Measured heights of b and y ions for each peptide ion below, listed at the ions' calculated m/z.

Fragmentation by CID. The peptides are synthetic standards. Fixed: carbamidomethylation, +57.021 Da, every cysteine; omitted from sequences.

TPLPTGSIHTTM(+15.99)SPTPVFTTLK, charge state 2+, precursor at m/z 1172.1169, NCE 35
(361.245,7) (y3)|(409.245,6) (b4)|(462.292,40) (y4)|
(510.292,14) (b5)|(567.314,10) (b6)|(609.361,113) (y5)|
(619.328,6) (y11²⁺)|(627.313,2) (b12²⁺)|(654.346,14) (b7)|
(708.429,8) (y6)|(719.356,1) (b14²⁺)|(720.376,1) (y13²⁺)|
(767.430,49) (b8)|(769.880,12) (b15²⁺)|(788.906,24) (y14²⁺)|
(805.482,177) (y7)|(818.406,10) (b16²⁺)|(845.448,27) (y15²⁺)|
(867.940,39) (b17²⁺)|(904.489,91) (b9)|(906.529,31) (y8)|
(917.474,31) (y17²⁺)|(941.474,43) (b18²⁺)|(991.998,18) (b19²⁺)|
(1003.582,177) (y9)|(1005.536,120) (b10)|(1016.525,999) (y19²⁺)|
(1042.522,33) (b20²⁺)|(1073.067,336) (y20²⁺)|(1090.614,208) (y10)|
(1099.064,96) (b21²⁺)|(1106.584,58) (b11)|(1237.650,61) (y11)|
(1253.620,71) (b12)|(1338.697,155) (y12)|(1340.651,91) (b13)|
(1437.704,18) (b14)|(1439.745,172) (y13)|(1538.752,117) (b15)|
(1576.804,251) (y14)|(1635.805,5) (b16)|(1689.888,43) (y15)|
(1734.873,96) (b17)|(1776.920,19) (y16)|(1833.942,19) (y17)|
(1881.942,44) (b18)|(1934.989,13) (y18)|(1982.989,9) (b19)

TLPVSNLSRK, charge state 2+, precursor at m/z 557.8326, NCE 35
(215.139,23) (b2)|(303.214,4) (y2)|(309.190,1) (y5²⁺)|
(312.192,4) (b3)|(352.706,6) (y6²⁺)|(390.246,14) (y3)|
(402.240,8) (y7²⁺)|(411.260,8) (b4)|(450.767,999) (y8²⁺)|
(484.780,12) (b9²⁺)|(498.292,11) (b5)|(503.330,9) (y4)|
(507.309,19) (y9²⁺)|(612.335,3) (b6)|(617.373,17) (y5)|
(704.405,45) (y6)|(725.419,11) (b7)|(803.473,17) (y7)|
(812.451,2) (b8)|(900.526,146) (y8)|(968.552,30) (b9)|
(1013.610,1) (y9)

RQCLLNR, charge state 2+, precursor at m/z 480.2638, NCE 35
(175.119,470) (y1)|(258.169,25) (y4²⁺)|(279.644,34) (b4²⁺)|
(285.167,88) (b2)|(289.162,76) (y2)|(336.187,31) (b5²⁺)|
(338.184,7) (y5²⁺)|(393.208,155) (b6²⁺)|(402.213,194) (y6²⁺)|
(402.246,194) (y3)|(445.198,223) (b3)|(515.330,157) (y4)|
(558.282,507) (b4)|(671.366,864) (b5)|(675.361,366) (y5)|
(785.409,999) (b6)|(803.419,765) (y6)

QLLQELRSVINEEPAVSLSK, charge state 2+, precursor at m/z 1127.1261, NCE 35
(347.229,57) (y3)|(355.234,58) (b3)|(434.261,333) (y4)|
(483.293,22) (b4)|(533.329,135) (y5)|(537.277,54) (y10²⁺)|
(590.856,31) (b10²⁺)|(604.366,33) (y6)|(612.335,51) (b5)|
(643.354,4) (y12²⁺)|(686.870,21) (y13²⁺)|(701.419,920) (y7)|
(725.419,67) (b6)|(776.920,82) (b13²⁺)|(821.462,162) (y15²⁺)|
(825.446,45) (b14²⁺)|(830.462,334) (y8)|(881.520,142) (b7)|
(910.499,107) (b16²⁺)|(959.504,170) (y9)|(968.552,76) (b8)|
(1010.557,90) (b18²⁺)|(1067.621,466) (b9)|(1073.547,554) (y10)|
(1180.705,493) (b10)|(1186.631,189) (y11)|(1285.700,56) (y12)|
(1294.748,212) (b11)|(1372.732,126) (y13)|(1423.790,413) (b12)|
(1528.833,103) (y14)|(1552.833,999) (b13)|(1641.917,61) (y15)|
(1649.886,35) (b14)|(1720.923,95) (b15)|(1770.960,19) (y16)|
(1819.991,219) (b16)|(1899.018,6) (y17)|(1907.023,21) (b17)

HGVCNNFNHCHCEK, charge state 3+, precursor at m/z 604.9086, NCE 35
(195.088,111) (b2)|(227.597,2) (b4²⁺)|(276.155,73) (y2)|
(294.156,52) (b3)|(341.640,39) (b6²⁺)|(415.174,46) (b7²⁺)|
(436.186,228) (y3)|(454.187,24) (b4)|(492.692,37) (y7²⁺)|
(540.725,72) (b9²⁺)|(566.227,62) (y8²⁺)|(573.245,171) (y4)|
(620.740,55) (b10²⁺)|(623.248,29) (y9²⁺)|(682.273,132) (b6)|
(689.270,127) (b11²⁺)|(733.276,185) (y5)|(760.285,199) (y11²⁺)|
(769.285,70) (b12²⁺)|(809.819,347) (y12²⁺)|(833.806,326) (b13²⁺)|
(838.330,999) (y13²⁺)|(870.335,127) (y6)|(943.384,111) (b8)|
(984.377,64) (y7)|(1080.443,19) (b9)|(1131.446,11) (y8)|
(1240.474,24) (b10)|(1245.489,3) (y9)|(1377.532,3) (b11)|
(1519.562,2) (y11)

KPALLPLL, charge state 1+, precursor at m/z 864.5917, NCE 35
(245.186,1) (y2)|(297.192,32) (b3)|(342.239,104) (y3)|
(410.276,86) (b4)|(455.323,32) (y4)|(523.360,999) (b5)|
(568.407,12) (y5)|(620.413,39) (b6)|(639.444,14) (y6)|
(733.497,199) (b7)|(736.497,43) (y7)

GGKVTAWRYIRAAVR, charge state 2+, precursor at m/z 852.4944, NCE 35
(274.187,19) (y2)|(342.214,78) (b4)|(345.224,75) (y3)|
(416.262,325) (y4)|(428.743,13) (b8²⁺)|(443.261,56) (b5)|
(514.298,116) (b6)|(566.817,24) (b10²⁺)|(572.363,53) (y5)|
(595.849,68) (y9²⁺)|(631.367,143) (y10²⁺)|(644.867,244) (b11²⁺)|
(680.386,96) (b12²⁺)|(681.891,48) (y11²⁺)|(685.447,120) (y6)|
(700.378,176) (b7)|(715.904,156) (b13²⁺)|(731.425,162) (y12²⁺)|
(765.439,999) (b14²⁺)|(856.479,58) (b8)|(1004.611,37) (y8)|
(1019.542,91) (b9)|(1132.626,117) (b10)|(1190.691,76) (y9)|
(1261.728,30) (y10)|(1288.727,186) (b11)|(1359.764,13) (b12)|
(1362.775,8) (y11)|(1430.802,17) (b13)|(1529.870,130) (b14)|
(1646.960,5) (y14)

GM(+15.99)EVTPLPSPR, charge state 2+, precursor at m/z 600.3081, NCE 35
(175.119,3) (y1)|(205.064,68) (b2)|(272.172,39) (y2)|
(285.174,1) (y5²⁺)|(334.107,111) (b3)|(359.204,29) (y3)|
(384.224,11) (y7²⁺)|(433.175,231) (b4)|(456.257,500) (y4)|
(498.280,24) (y9²⁺)|(534.223,416) (b5)|(569.341,28) (y5)|
(571.797,8) (y10²⁺)|(631.276,12) (b6)|(666.393,999) (y6)|
(744.360,337) (b7)|(767.441,705) (y7)|(841.412,29) (b8)|
(866.509,143) (y8)|(928.444,51) (b9)|(995.552,149) (y9)|
(1025.497,5) (b10)

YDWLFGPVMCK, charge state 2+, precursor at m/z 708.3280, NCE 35
(279.098,50) (b2)|(307.143,49) (y2)|(346.167,24) (y6²⁺)|
(438.184,679) (y3)|(465.177,276) (b3)|(476.243,10) (y8²⁺)|
(537.252,10) (y4)|(569.283,271) (y9²⁺)|(578.261,343) (b4)|
(626.796,28) (y10²⁺)|(634.305,216) (y5)|(691.327,999) (y6)|
(725.329,238) (b5)|(782.351,119) (b6)|(838.395,760) (y7)|
(879.404,14) (b7)|(951.479,197) (y8)|(978.472,182) (b8)|
(1109.512,97) (b9)|(1137.558,85) (y9)|(1252.585,16) (y10)|
(1269.543,52) (b10)